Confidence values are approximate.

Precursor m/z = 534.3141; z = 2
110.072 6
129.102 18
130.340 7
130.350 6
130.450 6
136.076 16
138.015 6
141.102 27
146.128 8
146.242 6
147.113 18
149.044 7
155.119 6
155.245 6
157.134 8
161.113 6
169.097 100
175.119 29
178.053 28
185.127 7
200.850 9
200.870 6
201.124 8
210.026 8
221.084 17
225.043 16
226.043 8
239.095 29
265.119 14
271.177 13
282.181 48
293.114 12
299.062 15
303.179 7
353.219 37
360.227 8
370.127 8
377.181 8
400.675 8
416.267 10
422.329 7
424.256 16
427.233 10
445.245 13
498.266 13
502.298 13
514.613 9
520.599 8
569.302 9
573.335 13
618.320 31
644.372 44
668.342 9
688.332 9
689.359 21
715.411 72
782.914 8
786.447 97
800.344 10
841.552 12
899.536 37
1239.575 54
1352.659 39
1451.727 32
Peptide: [+26.0157]-AAIAAAAAAAAAK
Match confidence: highly likely
Other candidates: none in contention
Precursor error: +0.1 ppm | Backbone bonds with an ion: 8 of 12 | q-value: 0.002 | Protein: Large ribosomal subunit protein eL14 (Rpl14, Q9CR57) | Position in protein: 148-160 | Observed mass: 1066.614 Da | Order not fixed by the main ion series: A1-A2
Matched peaks: 129.102 (y1-18); 141.102 (a2); 147.113 (y1); 157.134 (int. AI-28); 169.097 (b2); 185.127 (int. AI); 201.124 (y2-17); 271.177 (y3-18); 282.181 (b3); 353.219 (b4); 360.227 (y4); 424.256 (b5); 502.298 (y6); 573.335 (y7); 644.372 (y8); 715.411 (y9); 786.447 (y10); 899.536 (y11)

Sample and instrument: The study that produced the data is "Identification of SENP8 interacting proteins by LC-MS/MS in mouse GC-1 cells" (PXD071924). Organism: Mus musculus. Enzymatic digestion was performed using trypsin. Data were collected on Orbitrap Fusion Lumos. The software merged each recognised isotope cluster into one peak at charge 1.